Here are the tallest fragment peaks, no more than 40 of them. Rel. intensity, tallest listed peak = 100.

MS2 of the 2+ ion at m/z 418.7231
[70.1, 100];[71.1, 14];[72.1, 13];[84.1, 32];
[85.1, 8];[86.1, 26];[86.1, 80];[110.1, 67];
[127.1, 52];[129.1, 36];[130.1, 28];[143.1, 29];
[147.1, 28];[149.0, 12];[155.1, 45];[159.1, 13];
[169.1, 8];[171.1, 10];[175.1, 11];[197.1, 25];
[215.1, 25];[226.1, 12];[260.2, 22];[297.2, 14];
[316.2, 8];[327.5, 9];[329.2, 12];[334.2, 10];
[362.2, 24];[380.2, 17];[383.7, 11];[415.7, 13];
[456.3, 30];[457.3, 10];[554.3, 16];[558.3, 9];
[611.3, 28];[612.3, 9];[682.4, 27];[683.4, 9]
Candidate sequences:
1. S[+79.9663]VGGPIVK - 99%
Mods: phosphorylation on S1 | Molecular formula: C34H62N9O13P | Theoretical neutral mass: 835.4205 Da | Matched intensity: 34% | Cleavages seen: 2 of 7 | Neutral mass: 835.432 Da | Order taken from the database: S1-G4, P5-V7
Ion assignments:
immonium P: 70.1
immonium L/I: 86.1
y1-H2O: 129.1
y1: 147.1
b2-H3PO4: 169.1
b3-H3PO4: 226.1
b5-H3PO4: 380.2
y4: 456.3
y4 13C: 457.3

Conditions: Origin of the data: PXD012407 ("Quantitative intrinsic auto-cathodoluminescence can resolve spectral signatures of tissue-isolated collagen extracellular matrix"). Gels lysed in RIPA buffer, SDS-PAGE, collagen-weight gel bands sliced, reduced/alkylated, in-gel trypsin digestion, C18 StageTip desalting; nanoLC (Dionex Ultimate 3000) reversed-phase on Orbitrap Q Exactive; searched against bovine, rat and human proteomes. The instrument was Q Exactive. Fragment m/z values are accurate only to about 0.5.